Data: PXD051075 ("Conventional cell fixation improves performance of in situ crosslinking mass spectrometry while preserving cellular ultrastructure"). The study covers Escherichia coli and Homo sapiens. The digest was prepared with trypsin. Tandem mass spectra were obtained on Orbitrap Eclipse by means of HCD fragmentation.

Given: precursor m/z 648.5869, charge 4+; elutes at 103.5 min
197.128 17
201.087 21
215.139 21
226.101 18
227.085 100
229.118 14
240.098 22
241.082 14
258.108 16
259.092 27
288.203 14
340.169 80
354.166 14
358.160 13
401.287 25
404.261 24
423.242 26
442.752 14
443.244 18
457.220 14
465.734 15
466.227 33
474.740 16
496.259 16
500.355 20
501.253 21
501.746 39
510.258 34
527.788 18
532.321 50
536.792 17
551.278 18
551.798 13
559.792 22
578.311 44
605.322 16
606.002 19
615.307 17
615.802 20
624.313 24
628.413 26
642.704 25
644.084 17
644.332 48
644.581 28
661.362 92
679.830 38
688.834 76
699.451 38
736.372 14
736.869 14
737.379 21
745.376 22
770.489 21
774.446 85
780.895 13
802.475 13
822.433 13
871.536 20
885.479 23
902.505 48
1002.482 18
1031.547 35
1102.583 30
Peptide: EELIDKKTESAVSQMQ[Deamidated]SVIELGR (20%); alternatively EELIDKKTESAVSQMQSVIELGR[Deamidated] (15%)
These differ only in where the modification sits.
Observed mass: 2590.318 Da
Assignments under the best match: 241.082 b2-H2O, 259.092 b2, 354.166 b3-H2O, 442.752 y8-H2O 2+, 443.244 y8-NH3 2+, 615.802 y11-H2O 2+, 644.084 parent-H2O 4+, 644.332 parent-NH3 4+, 644.581 parent-NH3 4+ M+1, 885.479 y8-NH3, 902.505 y8